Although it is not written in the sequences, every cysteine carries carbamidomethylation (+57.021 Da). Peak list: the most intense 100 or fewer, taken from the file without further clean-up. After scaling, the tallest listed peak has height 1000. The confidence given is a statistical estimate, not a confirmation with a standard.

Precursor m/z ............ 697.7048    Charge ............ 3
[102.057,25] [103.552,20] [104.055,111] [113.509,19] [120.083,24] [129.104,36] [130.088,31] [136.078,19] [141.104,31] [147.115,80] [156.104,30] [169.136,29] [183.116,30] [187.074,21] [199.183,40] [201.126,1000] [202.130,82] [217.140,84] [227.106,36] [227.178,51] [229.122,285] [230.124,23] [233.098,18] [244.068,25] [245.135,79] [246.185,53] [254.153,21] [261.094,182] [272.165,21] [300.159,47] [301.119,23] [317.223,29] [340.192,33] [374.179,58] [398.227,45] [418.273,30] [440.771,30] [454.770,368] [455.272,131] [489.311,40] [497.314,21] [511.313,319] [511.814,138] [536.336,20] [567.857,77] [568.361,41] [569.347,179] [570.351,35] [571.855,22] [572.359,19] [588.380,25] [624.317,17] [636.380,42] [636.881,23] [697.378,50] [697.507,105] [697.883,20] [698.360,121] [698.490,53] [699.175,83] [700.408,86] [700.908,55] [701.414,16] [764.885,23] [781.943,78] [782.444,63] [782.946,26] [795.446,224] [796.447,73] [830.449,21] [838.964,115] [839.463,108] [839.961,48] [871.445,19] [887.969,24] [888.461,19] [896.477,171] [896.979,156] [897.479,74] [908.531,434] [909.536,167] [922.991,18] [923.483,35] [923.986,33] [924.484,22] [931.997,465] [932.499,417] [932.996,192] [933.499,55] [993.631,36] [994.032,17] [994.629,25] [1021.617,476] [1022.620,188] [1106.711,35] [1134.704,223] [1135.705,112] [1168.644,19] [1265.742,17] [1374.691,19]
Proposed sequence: DIADNYQEALRDVVATAVK
Certainty: 0.99
Close rivals: none
PTMs: none; Calculated monoisotopic mass: 2090.0644 Da; Precursor error: +13.5 ppm; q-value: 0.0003; Source protein: 6-phosphogluconate dehydrogenase, decarboxylating (gndA, A0A1D2LDY5)
Peak assignments: E immonium at 102.057, y1-H2O+ at 129.104, y1-NH3+ at 130.088, Y immonium at 136.078, y1+ at 147.115, int. AD at 187.074, a2+ at 201.126, a2+ isotope at 202.130, b2+ at 229.122, b2+ isotope at 230.124, y2+ at 246.185, a3+ at 272.165, b3+ at 300.159, int. ADN at 301.119, y3+ at 317.223, y4+ at 418.273, y5+ at 489.311, y10++ at 536.336, y11++ at 571.855, y11++ isotope at 572.359, y6+ at 588.380, y12++ at 636.380, y12++ isotope at 636.881, y13++ at 700.408, y13++ isotope at 700.908, y13++ 2nd isotope at 701.414, y14++ at 781.943, y14++ isotope at 782.444, y14++ 2nd isotope at 782.946, y15-NH3++ at 830.449, y15++ at 838.964, y15++ isotope at 839.463, y15++ 2nd isotope at 839.961, y16-NH3++ at 887.969, y16++ at 896.477, y16++ isotope at 896.979, y16++ 2nd isotope at 897.479, y17-H2O++ at 922.991, y17-NH3++ at 923.483, y17-NH3++ isotope at 923.986, y17-NH3++ 2nd isotope at 924.484, y17++ at 931.997, y17++ isotope at 932.499, y17++ 2nd isotope at 932.996, y17++ 3rd isotope at 933.499

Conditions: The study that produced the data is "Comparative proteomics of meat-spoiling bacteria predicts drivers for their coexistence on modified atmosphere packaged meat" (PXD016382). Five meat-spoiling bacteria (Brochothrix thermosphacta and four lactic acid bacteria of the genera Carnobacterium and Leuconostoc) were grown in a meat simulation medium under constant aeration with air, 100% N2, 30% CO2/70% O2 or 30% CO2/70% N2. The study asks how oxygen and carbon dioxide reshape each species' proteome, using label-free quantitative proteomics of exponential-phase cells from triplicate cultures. The sample: material: bacterial cells; medium: meat simulation medium; time: exponential growth phase. Proteolytic enzyme: trypsin. MS instrument: Q Exactive HF-X | fragmentation: HCD.